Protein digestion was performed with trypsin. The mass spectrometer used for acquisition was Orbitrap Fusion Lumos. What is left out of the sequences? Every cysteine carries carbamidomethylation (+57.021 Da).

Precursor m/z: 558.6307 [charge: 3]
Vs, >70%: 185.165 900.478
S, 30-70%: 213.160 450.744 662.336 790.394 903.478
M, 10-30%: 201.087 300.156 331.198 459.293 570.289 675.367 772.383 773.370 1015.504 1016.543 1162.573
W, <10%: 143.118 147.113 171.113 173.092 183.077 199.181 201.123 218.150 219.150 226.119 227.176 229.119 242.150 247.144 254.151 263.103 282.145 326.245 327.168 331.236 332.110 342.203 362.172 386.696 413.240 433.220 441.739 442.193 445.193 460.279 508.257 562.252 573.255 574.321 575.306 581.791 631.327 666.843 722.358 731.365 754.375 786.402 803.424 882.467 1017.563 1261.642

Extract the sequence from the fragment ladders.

Neutral precursor mass: 1672.870 Da, from m/z 558.6307 at charge 3+.

y series | from C-terminus | start H2O + H+ (19.018):
y1 147.113: +128.095 = K
y3 331.198: +184.085 = maybe P + S; order not shown
y4 459.293: +128.095 = K
y5 574.321: +115.028 = D
y6 675.367: +101.046 = T
y7 803.424: +128.057 = Q
y8 900.478: +97.054 = P
y9 1015.504: +115.026 = D
y10 1162.573: +147.069 = F
y11 1261.642: +99.069 = V
From the last y ion up to MH+: 412.24 = a gap, left open

b-ion series, N-terminus onward, starting at 1.007 (a proton):
b2 213.160: +212.153 = maybe L/I + V; order not shown
b3 342.203: +129.043 = E
b4 413.240: +71.037 = A

Reading, N- to C-terminus: [212.153]EAVFDPQTDK[184.085]K (unresolved stretches are given as masses).

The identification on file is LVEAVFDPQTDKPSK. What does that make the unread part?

212.153: LV, 212.152 by calculation
184.085: PS, 184.085 by calculation
The peptide's calculated mass is 1672.867 Da.

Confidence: almost certain
Peak identities:
y1 147.113
y3 331.198
y4 459.293
y5 574.321
y6 675.367
y7 803.424
y8 900.478
y8++ 450.744
y9 1015.504
y9++ 508.257
y10 1162.573
y10++ 581.791
y11 1261.642
y11++ 631.327
y12++ 666.843
y13++ 731.365
b2 213.160
b3 342.203
b4 413.240
y7-NH3 786.402
y8-H2O 882.467
y8-H2O++ 441.739
y13-H2O++ 722.358
y14-NH3++ 772.383
a2 185.165
int. AV-CO 143.118
int. AV 171.113
int. EA-CO 173.092
int. EA-H2O 183.077
int. EA 201.087
int. VE-CO 201.123
int. VF-CO 219.150
int. PQ 226.119
int. VE 229.119
int. VF 247.144
int. FD 263.103
int. VEA-H2O 282.145
int. VEA 300.156
int. PQT 327.168
int. VFD 362.172
int. DPQT 442.193
int. PQTDK 570.289